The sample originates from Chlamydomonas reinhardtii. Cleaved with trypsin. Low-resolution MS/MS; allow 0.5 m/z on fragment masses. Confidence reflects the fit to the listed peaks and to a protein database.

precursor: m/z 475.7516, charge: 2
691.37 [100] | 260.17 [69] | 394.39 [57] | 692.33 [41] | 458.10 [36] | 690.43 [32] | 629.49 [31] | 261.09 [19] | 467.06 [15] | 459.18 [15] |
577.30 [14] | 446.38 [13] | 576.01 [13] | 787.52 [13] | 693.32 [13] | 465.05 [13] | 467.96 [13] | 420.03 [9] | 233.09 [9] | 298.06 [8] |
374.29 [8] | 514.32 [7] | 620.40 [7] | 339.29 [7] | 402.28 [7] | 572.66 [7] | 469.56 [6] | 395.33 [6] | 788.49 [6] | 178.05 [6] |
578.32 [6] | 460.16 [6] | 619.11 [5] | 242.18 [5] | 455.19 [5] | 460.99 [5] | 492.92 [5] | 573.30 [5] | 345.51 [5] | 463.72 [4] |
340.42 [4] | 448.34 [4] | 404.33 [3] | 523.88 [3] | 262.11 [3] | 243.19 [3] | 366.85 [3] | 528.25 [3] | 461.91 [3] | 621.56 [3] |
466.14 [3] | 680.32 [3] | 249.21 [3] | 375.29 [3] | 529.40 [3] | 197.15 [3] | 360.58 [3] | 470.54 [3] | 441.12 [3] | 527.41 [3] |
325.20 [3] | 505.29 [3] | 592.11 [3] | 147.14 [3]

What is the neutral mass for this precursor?
Computed: 949.489 Da. Method: (m/z − 1.00728) × 2.

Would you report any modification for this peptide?
The answer is no.

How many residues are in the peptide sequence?
The peptide is 8 residues long.

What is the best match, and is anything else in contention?
YPLMADLK (99%)

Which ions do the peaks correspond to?
147.14 y1, 260.17 y2, 375.29 y3, 446.38 y4, 577.30 y5, 690.43 y6, 787.52 y7, 394.39 y7^2, 374.29 b3, 505.29 b4, 691.37 b6, 242.18 y2-H2O, 233.09 a2, 467.06 precursor-H2O^2, 578.32 y5+i, 692.33 b6+i, 788.49 y7+i